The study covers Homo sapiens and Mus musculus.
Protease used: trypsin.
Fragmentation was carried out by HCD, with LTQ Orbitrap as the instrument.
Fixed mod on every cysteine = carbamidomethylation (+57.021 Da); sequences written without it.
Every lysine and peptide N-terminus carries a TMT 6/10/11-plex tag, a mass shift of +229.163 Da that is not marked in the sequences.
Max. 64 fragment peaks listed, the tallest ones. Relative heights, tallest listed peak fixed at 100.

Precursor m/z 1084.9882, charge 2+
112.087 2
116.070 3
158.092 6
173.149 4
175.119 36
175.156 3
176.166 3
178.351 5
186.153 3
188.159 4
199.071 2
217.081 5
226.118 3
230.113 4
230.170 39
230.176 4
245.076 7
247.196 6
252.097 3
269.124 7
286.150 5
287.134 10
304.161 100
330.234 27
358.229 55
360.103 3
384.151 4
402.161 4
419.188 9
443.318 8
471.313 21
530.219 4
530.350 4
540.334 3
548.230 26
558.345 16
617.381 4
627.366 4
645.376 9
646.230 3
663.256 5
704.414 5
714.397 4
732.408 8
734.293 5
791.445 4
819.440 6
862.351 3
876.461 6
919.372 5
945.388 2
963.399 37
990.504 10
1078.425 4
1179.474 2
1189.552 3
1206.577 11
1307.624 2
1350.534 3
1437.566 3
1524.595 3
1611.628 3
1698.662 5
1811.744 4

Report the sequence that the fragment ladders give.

The precursor at m/z 1084.9882 with charge 2+ has a neutral mass of 2167.962 Da.

Beginning at water plus a proton (19.018), read the y ions from the C-terminus:
y1 175.119: +156.101 = R
y2 304.161: +129.042 = E
y3 419.188: +115.027 = D
y4 548.230: +129.042 = E
y5 663.256: +115.026 = D
y6 734.293: +71.037 = A
y7 862.351: +128.058 = Q
y8 963.399: +101.048 = T
y9 1078.425: +115.026 = D
y10 1179.474: +101.049 = T
y12 1350.534: +171.060 = possibly G + N (order not shown)
y13 1437.566: +87.032 = S
y14 1524.595: +87.029 = S
y15 1611.628: +87.033 = S
y16 1698.662: +87.034 = S
y17 1811.744: +113.082 = L/I
Remaining mass between the last y ion and MH+: 357.23 = Q with the terminal +229.16

Stepping through the b ions from the N-terminus, beginning from a proton (1.007):
b1 358.229: +357.222 = Q with the terminal +229.16
b2 471.313: +113.084 = L/I
b3 558.345: +87.032 = S
b4 645.376: +87.031 = S
b5 732.408: +87.032 = S
b6 819.440: +87.032 = S
b7 876.461: +57.021 = G
b8 990.504: +114.043 = N
b10 1206.577: +216.073 = possibly D + T, or E + S (order not shown)
b11 1307.624: +101.047 = T

QLSSSSGNTDTQADEDER is the matched peptide, and its calculated mass is 2167.967 Da. The mass differences alone cannot distinguish L from I.

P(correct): 99%
Peak assignments:
ion	m/z
y2	304.161
b1	358.229
cleaved tag	230.170
y8	963.399
y1	175.119
a1	330.234
y4	548.230
b2	471.313
b3	558.345
b10	1206.577
b8	990.504
y2-NH3	287.134
b4	645.376
y3	419.188
a2	443.318
b5	732.408
int. DE	245.076
b7	876.461
b6	819.440
y1-NH3	158.092
y2-H2O	286.150
y6	734.293
y5	663.256
a5	704.414
y16	1698.662
int. TD	217.081
a4	617.381
b4-H2O	627.366
y9	1078.425
y4-H2O	530.219
a3	530.350
int. TQ	230.113
a6	791.445
y3-NH3	402.161
b5-H2O	714.397
y17	1811.744
y5-NH3	646.230
y13	1437.566
y7	862.351
b10-NH3	1189.552
b3-H2O	540.334
y15	1611.628
y12	1350.534
int. DED	360.103
y14	1524.595
y10	1179.474
int. TD-H2O	199.071
immonium R-NH3	112.087
b11	1307.624
y8-H2O	945.388